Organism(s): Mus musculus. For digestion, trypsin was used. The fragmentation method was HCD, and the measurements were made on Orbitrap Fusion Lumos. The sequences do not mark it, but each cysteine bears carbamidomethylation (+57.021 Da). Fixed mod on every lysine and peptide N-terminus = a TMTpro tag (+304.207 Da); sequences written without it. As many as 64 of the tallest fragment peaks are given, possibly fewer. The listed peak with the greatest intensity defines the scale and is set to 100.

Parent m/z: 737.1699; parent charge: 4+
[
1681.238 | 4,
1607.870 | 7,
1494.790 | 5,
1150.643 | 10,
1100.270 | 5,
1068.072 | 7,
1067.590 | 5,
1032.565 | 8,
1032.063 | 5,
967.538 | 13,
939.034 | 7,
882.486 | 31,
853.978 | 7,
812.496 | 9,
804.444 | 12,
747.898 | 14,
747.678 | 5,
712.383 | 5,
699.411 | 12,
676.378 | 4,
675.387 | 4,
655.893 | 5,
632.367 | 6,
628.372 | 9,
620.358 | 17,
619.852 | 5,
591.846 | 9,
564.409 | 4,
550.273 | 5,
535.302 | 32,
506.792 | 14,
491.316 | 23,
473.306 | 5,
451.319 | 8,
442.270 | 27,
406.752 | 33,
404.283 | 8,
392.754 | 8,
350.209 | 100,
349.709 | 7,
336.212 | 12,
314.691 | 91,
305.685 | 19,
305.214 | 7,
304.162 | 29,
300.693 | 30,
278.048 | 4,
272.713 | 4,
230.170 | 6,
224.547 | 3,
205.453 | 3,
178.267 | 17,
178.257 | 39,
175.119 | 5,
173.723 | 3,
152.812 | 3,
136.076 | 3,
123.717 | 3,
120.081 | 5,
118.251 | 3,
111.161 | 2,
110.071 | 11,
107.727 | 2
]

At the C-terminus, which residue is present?
Arginine, i.e. R.

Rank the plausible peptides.
1) VSHALAEGLGVIACIGEKLDER (99%)

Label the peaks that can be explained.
[(175.119, "y1"), (304.162, "y2"), (1150.643, "y7"), (632.367, "y8 2+"), (712.383, "y9 2+"), (1494.790, "y10"), (747.898, "y10 2+"), (1607.870, "y11"), (804.444, "y11 2+"), (853.978, "y12 2+"), (882.486, "y13 2+"), (939.034, "y14 2+"), (967.538, "y15 2+"), (1032.063, "y16 2+"), (1067.590, "y17 2+"), (404.283, "b1"), (491.316, "b2"), (628.372, "b3"), (314.691, "b3 2+"), (699.411, "b4"), (350.209, "b4 2+"), (812.496, "b5"), (406.752, "b5 2+"), (442.270, "b6 2+"), (506.792, "b7 2+"), (535.302, "b8 2+"), (591.846, "b9 2+"), (620.358, "b10 2+"), (473.306, "b2-H2O"), (305.685, "b3-H2O 2+"), (110.071, "immonium H"), (305.214, "tag ion"), (1032.565, "y16 2+ M+1")]

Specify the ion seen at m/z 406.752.
That's b5 2+ at m/z 406.752, in other words the first 5 residues (VSHAL), charge 2+.